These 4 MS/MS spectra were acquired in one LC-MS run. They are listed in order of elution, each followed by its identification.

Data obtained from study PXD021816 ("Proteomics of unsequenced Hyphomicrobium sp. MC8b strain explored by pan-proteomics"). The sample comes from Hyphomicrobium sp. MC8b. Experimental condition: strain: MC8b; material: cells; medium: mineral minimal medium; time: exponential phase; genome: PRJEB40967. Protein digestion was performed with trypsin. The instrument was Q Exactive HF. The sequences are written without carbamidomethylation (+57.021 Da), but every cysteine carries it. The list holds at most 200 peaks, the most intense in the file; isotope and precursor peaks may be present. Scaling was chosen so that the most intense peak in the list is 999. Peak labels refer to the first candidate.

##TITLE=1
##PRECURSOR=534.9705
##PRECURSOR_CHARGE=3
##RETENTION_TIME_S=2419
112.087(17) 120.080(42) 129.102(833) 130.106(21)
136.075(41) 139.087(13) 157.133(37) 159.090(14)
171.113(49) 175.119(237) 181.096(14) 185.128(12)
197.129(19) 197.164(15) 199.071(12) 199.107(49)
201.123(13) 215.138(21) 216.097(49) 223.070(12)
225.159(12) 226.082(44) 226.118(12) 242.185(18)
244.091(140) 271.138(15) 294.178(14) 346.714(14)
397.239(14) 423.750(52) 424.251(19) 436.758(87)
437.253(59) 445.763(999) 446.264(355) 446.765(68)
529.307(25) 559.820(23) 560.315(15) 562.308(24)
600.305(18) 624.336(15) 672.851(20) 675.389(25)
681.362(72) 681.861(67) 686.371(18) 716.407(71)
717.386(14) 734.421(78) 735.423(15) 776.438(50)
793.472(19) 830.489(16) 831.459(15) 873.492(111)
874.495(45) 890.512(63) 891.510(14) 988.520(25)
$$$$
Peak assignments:
mz,ion
175.119,y1+ +R
346.714,y5++
793.472,y6+ +T
397.239,y6++
890.512,y7+ +P
445.763,y7++
559.820,y9++ +ID
624.336,y10++ +E
681.362,y11++ +N
242.185,b2+ +IK
562.308,y4-NH3+
675.389,y5-NH3+
776.438,y6-NH3+
873.492,y7-NH3+
436.758,y7-H2O++
437.253,y7-NH3++
988.520,y8-NH3+
672.851,y11-NH3++
225.159,b2-NH3+
171.113,int(PT-CO)
181.096,int(PT-H2O)
197.129,int(TL-H2O)
199.107,int(PT)
215.138,int(TL)
216.097,int(NE-CO)
226.082,int(NE-H2O)
244.091,int(NE)
716.407,int(PTLTFR)
112.087,R-NH3 immonium
120.080,F immonium
446.264,y7++ isotope
446.765,y7++ 2nd isotope
681.861,y11++ isotope
874.495,y7-NH3+ isotope
891.510,y7+ isotope
Ranking: {"IKNEIDPTLTFRR": "99%"}
Modified residues: none | Calculated monoisotopic mass: 1601.8889 Da | Mass error: +0.5 ppm | Explained intensity: 69% | Neutral mass: 1601.890 Da | Order not fixed by the main ion series: I1-K2, I5-D6, L9-R12

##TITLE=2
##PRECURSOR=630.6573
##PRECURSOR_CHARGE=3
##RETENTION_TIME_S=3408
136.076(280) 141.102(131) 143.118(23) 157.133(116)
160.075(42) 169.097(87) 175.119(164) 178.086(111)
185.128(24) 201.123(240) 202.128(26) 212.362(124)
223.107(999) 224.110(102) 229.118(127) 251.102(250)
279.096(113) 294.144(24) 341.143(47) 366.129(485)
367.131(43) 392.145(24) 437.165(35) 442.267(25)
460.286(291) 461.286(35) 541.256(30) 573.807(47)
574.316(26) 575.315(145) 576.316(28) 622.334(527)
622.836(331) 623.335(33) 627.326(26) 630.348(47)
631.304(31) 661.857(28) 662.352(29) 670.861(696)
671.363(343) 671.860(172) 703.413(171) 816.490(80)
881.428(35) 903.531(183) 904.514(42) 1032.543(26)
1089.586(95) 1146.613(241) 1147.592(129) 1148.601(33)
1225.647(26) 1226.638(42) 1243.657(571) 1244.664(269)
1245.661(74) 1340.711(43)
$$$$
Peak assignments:
mz,ion
175.119,y1+ +R
460.286,y4+ +TLA
575.315,y5+ +D
703.413,y6+ +K
816.490,y7+ +L
903.531,y8+ +S
1089.586,y10+ +GE
1146.613,y11+ +G
573.807,y11++
1243.657,y12+ +P
622.334,y12++
1340.711,y13+ +P
670.861,y13++
251.102,b2+ +SY
366.129,b3+ +D
1225.647,y12-H2O+
1226.638,y12-NH3+
661.857,y13-H2O++
662.352,y13-NH3++
223.107,a2+
141.102,int(AP-CO)
157.133,int(IA-CO)
169.097,int(AP)
185.128,int(IA)
201.123,int(SL)
229.118,int(DI)
279.096,int(YD)
341.143,int(PGGE)
541.256,int(PGGESL)
136.076,Y immonium
202.128,int(SL) isotope
224.110,a2+ isotope
367.131,b3+ isotope
461.286,y4+ isotope
576.316,y5+ isotope
622.836,y12++ isotope
623.335,y12++ 2nd isotope
671.363,y13++ isotope
671.860,y13++ 2nd isotope
1244.664,y12+ isotope
1245.661,y12+ 2nd isotope
Ranking: {"SYDIAPPGGESLKDTLAR": "99%"}
Modified residues: none | Calculated monoisotopic mass: 1888.9531 Da | Mass error: -1.6 ppm | Explained intensity: 91% | Protein match: 2,3-bisphosphoglycerate-dependent phosphoglycerate mutase (gpmA, N0BGV2) | Neutral mass: 1888.950 Da | Order not fixed by the main ion series: S1-Y2, I4-A5, G9-E10, T15-A17

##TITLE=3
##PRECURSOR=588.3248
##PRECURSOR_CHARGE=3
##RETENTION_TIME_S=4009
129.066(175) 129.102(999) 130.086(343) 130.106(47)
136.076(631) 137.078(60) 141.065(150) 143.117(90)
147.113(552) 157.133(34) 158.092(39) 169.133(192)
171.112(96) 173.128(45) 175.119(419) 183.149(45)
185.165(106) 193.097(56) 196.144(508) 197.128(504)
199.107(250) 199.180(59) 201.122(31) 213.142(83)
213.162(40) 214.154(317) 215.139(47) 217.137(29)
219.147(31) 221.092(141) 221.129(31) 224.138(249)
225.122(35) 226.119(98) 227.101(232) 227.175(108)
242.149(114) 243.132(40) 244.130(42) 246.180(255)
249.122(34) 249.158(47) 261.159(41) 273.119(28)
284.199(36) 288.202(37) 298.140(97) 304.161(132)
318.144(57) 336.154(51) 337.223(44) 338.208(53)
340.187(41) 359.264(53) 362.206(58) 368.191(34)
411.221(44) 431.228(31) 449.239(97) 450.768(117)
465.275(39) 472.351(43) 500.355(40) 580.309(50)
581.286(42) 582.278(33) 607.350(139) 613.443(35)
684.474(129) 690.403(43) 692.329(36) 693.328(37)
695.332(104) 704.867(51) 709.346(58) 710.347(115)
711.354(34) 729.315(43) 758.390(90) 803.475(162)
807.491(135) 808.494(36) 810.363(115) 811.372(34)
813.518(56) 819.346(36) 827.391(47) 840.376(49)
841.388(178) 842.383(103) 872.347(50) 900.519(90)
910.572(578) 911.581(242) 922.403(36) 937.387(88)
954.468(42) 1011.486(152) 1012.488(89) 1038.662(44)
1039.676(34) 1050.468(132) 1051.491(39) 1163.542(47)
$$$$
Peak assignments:
mz,ion
147.113,y1+ +K
246.180,y2+ +V
359.264,y3+ +L
472.351,y4+ +L
807.491,y7+ +STF
704.867,y13++
242.149,b2+ +QL
129.102,y1-H2O+
130.086,y1-NH3+
224.138,b2-H2O+
225.122,b2-NH3+
337.223,b3-H2O+
338.208,b3-NH3+
580.309,b6-H2O+
581.286,b6-NH3+
695.332,b7-H2O+
810.363,b8-H2O+
214.154,a2+
318.144,int(STF-H2O)
336.154,int(STF)
362.206,int(TFL)
449.239,int(STFL)
130.106,y1-H2O+ isotope
808.494,y7+ isotope
811.372,b8-H2O+ isotope
Ranking: {"QLLGADDDKSTFLLVK": "90%"}
Modified residues: none | Calculated monoisotopic mass: 1761.9513 Da | Mass error: +0.7 ppm | Explained intensity: 32% | Protein match: Putative ABC transport system permease protein (SAMN04488557_2896, A0A1I7NQE3) | Neutral mass: 1761.953 Da | Order not fixed by the main ion series: Q1-L2, G4-K9, S10-F12

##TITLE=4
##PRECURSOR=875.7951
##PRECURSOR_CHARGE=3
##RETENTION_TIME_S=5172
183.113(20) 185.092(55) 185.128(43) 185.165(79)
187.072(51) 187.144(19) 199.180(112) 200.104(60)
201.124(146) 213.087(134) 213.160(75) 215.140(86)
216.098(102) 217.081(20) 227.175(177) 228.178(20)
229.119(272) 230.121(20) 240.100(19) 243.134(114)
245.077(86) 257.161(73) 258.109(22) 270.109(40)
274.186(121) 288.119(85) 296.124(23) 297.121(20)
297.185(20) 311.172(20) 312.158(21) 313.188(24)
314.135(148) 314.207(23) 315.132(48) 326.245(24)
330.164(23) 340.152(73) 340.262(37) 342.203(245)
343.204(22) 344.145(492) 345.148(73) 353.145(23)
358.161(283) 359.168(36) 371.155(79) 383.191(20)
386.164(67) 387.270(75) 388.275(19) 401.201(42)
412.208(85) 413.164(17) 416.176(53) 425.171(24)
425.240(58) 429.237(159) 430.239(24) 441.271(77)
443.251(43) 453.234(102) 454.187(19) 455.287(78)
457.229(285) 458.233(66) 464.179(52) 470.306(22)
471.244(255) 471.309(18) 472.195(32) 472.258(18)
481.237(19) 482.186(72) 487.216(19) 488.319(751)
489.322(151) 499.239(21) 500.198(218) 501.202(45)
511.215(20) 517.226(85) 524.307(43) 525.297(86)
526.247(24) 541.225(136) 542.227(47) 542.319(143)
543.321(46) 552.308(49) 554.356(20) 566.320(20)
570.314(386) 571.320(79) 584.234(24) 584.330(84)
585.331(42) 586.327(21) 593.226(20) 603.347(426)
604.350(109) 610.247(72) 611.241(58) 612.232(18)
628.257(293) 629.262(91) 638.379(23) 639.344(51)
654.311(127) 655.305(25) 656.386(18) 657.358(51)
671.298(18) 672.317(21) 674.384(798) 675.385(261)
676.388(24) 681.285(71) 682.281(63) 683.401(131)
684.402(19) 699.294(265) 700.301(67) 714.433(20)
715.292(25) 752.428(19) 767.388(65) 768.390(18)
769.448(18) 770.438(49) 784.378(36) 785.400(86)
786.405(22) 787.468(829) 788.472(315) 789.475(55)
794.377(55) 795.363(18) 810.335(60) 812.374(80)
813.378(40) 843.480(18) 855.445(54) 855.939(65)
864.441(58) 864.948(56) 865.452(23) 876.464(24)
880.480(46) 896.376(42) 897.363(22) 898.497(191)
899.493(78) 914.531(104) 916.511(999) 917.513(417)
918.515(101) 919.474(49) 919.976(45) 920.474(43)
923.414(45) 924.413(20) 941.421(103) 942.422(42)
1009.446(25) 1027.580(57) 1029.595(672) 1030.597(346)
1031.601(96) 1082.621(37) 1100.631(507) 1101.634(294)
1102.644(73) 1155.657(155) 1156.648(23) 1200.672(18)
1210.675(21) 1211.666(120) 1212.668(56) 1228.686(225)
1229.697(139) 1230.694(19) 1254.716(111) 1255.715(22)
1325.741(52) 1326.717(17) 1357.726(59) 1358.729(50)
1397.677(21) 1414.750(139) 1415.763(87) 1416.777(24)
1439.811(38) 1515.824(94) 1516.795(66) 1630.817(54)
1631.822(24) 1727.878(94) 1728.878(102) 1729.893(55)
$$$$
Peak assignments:
mz,ion
274.186,y2+ +VR
387.270,y3+ +L
488.319,y4+ +T
603.347,y5+ +D
674.384,y6+ +A
787.468,y7+ +I
916.511,y8+ +E
1029.595,y9+ +L
1100.631,y10+ +A
1228.686,y11+ +Q
1357.726,y12+ +E
1414.750,y13+ +G
1630.817,y15+ +DT
1727.878,y16+ +P
864.441,y16++
229.119,b2+ +VE
344.145,b3+ +D
457.229,b4+ +L
570.314,b5+ +L
683.401,b6+ +I
770.438,b7+ +S
898.497,b8+ +Q
1397.677,b13+
257.161,y2-NH3+
470.306,y4-H2O+
586.327,y5-NH3+
657.358,y6-NH3+
769.448,y7-H2O+
1082.621,y10-H2O+
1210.675,y11-H2O+
1211.666,y11-NH3+
855.445,y16-H2O++
855.939,y16-NH3++
919.474,y17-H2O++
552.308,b5-H2O+
752.428,b7-H2O+
880.480,b8-H2O+
201.124,a2+
429.237,a4+
542.319,a5+
185.092,int(PD-CO)
185.128,int(AL)
185.165,int(LV-CO)
187.072,int(GE)
187.144,int(TL-CO)
199.180,int(LL-CO)
200.104,int(QA)
213.087,int(PD)
213.160,int(LV)
215.140,int(TL)
216.098,int(SQ)
217.081,int(DT)
227.175,int(LL)
240.100,int(EQ-H2O)
243.134,int(LE)
245.077,int(ED)
258.109,int(EQ)
270.109,int(TGE-H2O)
288.119,int(TGE)
296.124,int(PDT-H2O)
297.121,int(GEQ-H2O)
312.158,int(DTL-H2O)
313.188,int(QAL)
314.135,int(PDT)
314.207,int(LIS)
315.132,int(GEQ)
330.164,int(DTL)
340.152,int(EDL-H2O)
340.262,int(LLI)
342.203,int(DLL)
358.161,int(EDL)
371.155,int(PDTG)
386.164,int(GEQA)
401.201,int(IADT)
416.176,int(TGEQ)
455.287,int(DLLI)
471.244,int(EDLL)
500.198,int(PDTGE)
628.257,int(PDTGEQ)
228.178,int(LL) isotope
230.121,b2+ isotope
343.204,int(DLL) isotope
345.148,b3+ isotope
359.168,int(EDL) isotope
388.275,y3+ isotope
430.239,a4+ isotope
458.233,b4+ isotope
489.322,y4+ isotope
501.202,int(PDTGE) isotope
543.321,a5+ isotope
571.320,b5+ isotope
604.350,y5+ isotope
629.262,int(PDTGEQ) isotope
675.385,y6+ isotope
676.388,y6+ 2nd isotope
684.402,b6+ isotope
788.472,y7+ isotope
789.475,y7+ 2nd isotope
864.948,y16++ isotope
865.452,y16++ 2nd isotope
899.493,b8+ isotope
917.513,y8+ isotope
918.515,y8+ 2nd isotope
919.976,y17-H2O++ isotope
920.474,y17-H2O++ 2nd isotope
1030.597,y9+ isotope
1031.601,y9+ 2nd isotope
1101.634,y10+ isotope
1102.644,y10+ 2nd isotope
1212.668,y11-NH3+ isotope
1229.697,y11+ isotope
1230.694,y11+ 2nd isotope
1358.729,y12+ isotope
1415.763,y13+ isotope
1416.777,y13+ 2nd isotope
1631.822,y15+ isotope
1728.878,y16+ isotope
1729.893,y16+ 2nd isotope
Ranking: {"VEDLLISQPDTGEQALEIADTLVR": "99%"}
Modified residues: none | Calculated monoisotopic mass: 2624.3545 Da | Mass error: +3.4 ppm | Explained intensity: 80% | Protein match: Protein RecA (recA, N0B4E7) | Neutral mass: 2624.363 Da | Order not fixed by the main ion series: V1-E2, D10-T11, V23-R24